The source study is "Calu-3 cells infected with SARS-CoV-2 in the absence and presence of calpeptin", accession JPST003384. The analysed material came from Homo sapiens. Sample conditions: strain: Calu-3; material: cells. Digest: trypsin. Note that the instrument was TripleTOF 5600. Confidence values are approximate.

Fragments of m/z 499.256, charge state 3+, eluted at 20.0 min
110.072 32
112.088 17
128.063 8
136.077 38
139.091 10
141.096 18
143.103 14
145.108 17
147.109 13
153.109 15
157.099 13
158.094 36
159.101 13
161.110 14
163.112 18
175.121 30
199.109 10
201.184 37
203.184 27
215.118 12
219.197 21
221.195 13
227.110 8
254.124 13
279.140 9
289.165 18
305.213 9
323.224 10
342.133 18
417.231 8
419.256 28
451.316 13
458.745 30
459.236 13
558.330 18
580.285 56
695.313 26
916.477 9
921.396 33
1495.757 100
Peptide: [iTRAQ8plex]-NRPEDYQGGR
Estimated probability: 99%
Modifications: an iTRAQ 8-plex tag on the N-terminus
Elemental formula: C55[13C]7H98N21[15N]O21
Calculated monoisotopic mass: 1494.7482 Da
Matched intensity: 55%
Backbone bonds with an ion: 6 of 9
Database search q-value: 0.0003
From protein: Protein disulfide-isomerase A6 (PDIA6, Q15084)
Organism: Homo sapiens
Measured neutral mass: 1494.746 Da
Identified fragments:
175.121 y1
289.165 y3
580.285 y5
695.313 y6
921.396 y8
419.256 b1
916.477 b5
458.745 b5^2
158.094 y1-NH3
558.330 b2-NH3
1495.757 precursor
342.133 PED internal
112.088 Imm-R-NH3
136.077 Imm-Y
305.213 cleaved tag